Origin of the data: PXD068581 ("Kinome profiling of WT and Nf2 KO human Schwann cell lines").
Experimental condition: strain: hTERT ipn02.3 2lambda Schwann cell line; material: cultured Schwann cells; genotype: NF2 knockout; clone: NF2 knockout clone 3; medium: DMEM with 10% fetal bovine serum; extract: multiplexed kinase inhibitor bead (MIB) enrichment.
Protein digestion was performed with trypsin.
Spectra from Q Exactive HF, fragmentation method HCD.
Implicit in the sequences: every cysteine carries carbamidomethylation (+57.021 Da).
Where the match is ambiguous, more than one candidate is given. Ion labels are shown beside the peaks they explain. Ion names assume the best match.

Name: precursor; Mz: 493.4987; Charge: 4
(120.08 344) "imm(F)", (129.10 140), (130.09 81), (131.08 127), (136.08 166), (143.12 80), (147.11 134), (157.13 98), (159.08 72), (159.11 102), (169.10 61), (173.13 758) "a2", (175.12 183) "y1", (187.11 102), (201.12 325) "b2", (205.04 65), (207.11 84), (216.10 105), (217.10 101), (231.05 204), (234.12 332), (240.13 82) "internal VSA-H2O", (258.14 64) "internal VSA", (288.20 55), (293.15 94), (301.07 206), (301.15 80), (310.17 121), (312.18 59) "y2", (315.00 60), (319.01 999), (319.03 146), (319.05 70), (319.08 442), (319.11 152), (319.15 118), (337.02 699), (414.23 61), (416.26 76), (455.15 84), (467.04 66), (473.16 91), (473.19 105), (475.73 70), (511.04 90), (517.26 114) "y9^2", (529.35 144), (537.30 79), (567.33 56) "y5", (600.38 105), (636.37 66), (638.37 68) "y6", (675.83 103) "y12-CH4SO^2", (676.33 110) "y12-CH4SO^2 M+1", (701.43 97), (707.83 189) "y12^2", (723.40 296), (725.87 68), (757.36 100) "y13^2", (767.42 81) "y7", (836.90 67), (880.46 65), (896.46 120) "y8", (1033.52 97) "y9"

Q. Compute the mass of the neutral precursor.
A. Neutral mass = 4 × (m/z − 1.00728) = 1969.966 Da.

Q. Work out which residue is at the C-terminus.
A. That is arginine (R).

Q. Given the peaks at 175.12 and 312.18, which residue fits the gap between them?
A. Delta = 137.06; match: histidine (H) (residue mass 137.06).

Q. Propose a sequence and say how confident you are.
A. SLVSAVSFM[+15.9949]HEEAGVVHR (99%)

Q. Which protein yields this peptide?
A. Ribosomal protein S6 kinase alpha-4 (RPS6KA4, O75676), residues 512 to 529.